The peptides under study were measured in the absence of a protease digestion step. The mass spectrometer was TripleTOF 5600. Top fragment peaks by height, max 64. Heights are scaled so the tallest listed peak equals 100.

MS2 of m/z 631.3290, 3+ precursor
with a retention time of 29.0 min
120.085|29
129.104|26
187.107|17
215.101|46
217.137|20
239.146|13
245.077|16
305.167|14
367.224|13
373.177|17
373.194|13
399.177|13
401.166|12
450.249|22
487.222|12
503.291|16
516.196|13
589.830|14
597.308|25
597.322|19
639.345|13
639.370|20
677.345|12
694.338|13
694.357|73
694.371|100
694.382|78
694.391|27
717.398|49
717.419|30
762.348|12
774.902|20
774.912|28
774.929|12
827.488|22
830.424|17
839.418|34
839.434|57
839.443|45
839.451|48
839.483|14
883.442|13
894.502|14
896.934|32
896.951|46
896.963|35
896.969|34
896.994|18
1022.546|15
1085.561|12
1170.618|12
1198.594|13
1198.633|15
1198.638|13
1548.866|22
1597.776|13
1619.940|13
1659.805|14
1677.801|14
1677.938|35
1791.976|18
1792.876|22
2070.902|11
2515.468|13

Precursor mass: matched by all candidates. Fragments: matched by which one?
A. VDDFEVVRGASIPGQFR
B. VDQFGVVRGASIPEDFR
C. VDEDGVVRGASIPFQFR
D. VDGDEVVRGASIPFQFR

Option C: VDEDGVVRGASIPFQFR. Tally of matched b and y ions: 6 for A, 4 for B, 14 for C and 12 for D.

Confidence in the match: 99%
Peak annotations: a2 = 187.107, b2 = 215.101, internal EDGV = 401.166, y3 = 450.249, b5 = 516.196, y10++ = 589.830, y4 = 597.308, y11++ = 639.370, y5-NH3 = 677.345, y5 = 694.371, y13++ = 717.398, y14++ = 774.912, y15-H2O++ = 830.424, y15++ = 839.443, y16++ = 896.951, y9 = 1022.546, a12 = 1170.618, b12 = 1198.594, y16 = 1792.876